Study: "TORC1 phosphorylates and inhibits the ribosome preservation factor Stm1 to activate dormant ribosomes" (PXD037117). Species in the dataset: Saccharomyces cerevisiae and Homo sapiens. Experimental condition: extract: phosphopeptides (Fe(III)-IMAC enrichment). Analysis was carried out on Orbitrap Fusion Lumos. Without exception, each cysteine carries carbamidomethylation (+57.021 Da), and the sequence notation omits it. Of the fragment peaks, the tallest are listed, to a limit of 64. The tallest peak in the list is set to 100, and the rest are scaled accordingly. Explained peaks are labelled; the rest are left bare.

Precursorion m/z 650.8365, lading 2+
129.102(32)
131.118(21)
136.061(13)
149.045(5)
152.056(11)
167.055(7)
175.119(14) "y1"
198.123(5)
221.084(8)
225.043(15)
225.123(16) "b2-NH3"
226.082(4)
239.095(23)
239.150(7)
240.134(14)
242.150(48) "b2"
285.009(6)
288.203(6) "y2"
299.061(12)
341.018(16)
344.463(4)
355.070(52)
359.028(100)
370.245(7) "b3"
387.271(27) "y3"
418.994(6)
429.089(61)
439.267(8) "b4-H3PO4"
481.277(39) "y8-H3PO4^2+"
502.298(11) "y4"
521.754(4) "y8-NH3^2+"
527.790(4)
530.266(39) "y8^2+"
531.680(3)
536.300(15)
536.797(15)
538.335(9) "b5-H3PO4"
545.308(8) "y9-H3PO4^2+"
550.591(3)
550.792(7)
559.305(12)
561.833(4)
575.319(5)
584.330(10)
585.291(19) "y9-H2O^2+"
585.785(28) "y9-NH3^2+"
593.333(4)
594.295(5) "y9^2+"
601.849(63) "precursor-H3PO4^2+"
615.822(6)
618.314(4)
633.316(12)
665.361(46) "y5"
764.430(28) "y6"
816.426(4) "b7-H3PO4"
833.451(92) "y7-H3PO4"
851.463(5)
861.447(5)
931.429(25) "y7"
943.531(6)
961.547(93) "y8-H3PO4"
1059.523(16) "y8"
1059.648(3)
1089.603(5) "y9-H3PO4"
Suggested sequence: IQKS(ph)VYDVLR (firm)
Molecular formula: C55H94N15O19P
Error: -0.3 ppm
Explained intensity: 55%
Backbone bonds with an ion: 9 of 9
Stretches of unproven order: none